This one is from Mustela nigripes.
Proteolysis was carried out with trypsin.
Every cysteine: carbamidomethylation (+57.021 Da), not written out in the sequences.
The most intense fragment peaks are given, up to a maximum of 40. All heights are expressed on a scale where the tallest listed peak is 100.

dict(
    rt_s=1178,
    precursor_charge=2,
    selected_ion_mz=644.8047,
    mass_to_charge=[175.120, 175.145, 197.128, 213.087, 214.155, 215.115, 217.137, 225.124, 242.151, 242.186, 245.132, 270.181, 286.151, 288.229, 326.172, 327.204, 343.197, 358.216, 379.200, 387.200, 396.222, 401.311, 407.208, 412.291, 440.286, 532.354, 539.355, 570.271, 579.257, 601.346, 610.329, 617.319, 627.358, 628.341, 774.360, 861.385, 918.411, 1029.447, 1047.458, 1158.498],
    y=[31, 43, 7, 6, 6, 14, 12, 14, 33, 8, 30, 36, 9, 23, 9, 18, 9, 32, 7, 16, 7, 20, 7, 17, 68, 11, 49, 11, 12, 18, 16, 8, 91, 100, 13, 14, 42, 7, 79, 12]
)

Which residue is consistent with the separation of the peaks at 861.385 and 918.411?
With a residue mass of 57.021, glycine (G) matches the gap of 57.026.

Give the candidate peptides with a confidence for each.
1. LQEGSGFYMTR (0.99)

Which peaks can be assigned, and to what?
175.120	y1
214.155	a2
225.124	b2-NH3
242.151	b2
343.197	a3
407.208	y3
570.271	y4
579.257	y10-H2O²⁺
774.360	y6
861.385	y7
918.411	y8
1029.447	y9-H2O
1047.458	y9
1158.498	y10-NH3

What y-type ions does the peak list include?
y1, y3, y4, y6, y7, y8 and y9.

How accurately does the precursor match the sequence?
Calculated m/z: 644.8032; error: +2.4 ppm.

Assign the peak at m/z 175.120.
The peak at m/z 175.120 comes from y1, that is, the last residue (R), charge 1+.

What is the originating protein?
Fructose-bisphosphate aldolase (ALDOA, A0A8U0NAL1, Mustela putorius), residues 5 to 15.